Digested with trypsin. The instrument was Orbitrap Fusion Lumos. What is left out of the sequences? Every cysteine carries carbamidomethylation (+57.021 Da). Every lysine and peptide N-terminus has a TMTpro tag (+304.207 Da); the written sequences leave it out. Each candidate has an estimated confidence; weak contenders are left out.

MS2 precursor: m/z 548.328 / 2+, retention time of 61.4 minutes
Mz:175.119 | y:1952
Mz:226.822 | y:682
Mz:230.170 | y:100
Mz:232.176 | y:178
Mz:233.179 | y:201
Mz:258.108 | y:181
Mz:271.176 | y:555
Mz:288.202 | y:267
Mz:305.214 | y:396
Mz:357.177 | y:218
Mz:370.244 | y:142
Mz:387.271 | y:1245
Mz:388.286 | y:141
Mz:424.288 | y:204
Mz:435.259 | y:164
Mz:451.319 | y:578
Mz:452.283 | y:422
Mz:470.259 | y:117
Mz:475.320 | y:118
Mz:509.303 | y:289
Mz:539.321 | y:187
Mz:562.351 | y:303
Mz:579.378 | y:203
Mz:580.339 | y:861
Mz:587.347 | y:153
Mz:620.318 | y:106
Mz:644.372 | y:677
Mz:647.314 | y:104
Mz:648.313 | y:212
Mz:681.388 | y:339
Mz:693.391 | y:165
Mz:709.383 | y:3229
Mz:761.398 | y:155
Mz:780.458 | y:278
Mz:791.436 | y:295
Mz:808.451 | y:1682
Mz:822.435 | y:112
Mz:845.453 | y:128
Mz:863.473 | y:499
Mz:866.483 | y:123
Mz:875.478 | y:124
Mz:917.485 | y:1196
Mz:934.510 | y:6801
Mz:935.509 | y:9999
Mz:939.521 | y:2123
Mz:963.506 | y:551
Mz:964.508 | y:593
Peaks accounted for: y1 at 175.119, y2 at 288.202, y3 at 387.271, y5 at 587.347, y6 at 644.372, b1 at 452.283, b2 at 509.303, b3 at 580.339, b4 at 709.383, b5 at 808.451, y2-17 at 271.176, y3-17 at 370.244, a1 at 424.288, a4 at 681.388, a5 at 780.458, parent-18^2 at 539.321, int. GAE at 258.108, int. GAEV at 357.177, intact tag at 305.214
Leading candidate: FGAEVLR
P(correct): 0.99
Molecular formula: C44[13C]7H83N11[15N]2O13
Calculated mass: 1094.6409 Da
Explained intensity: 34%
Bonds covered: 6 of 6
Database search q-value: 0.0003
Measured neutral mass: 1094.641 Da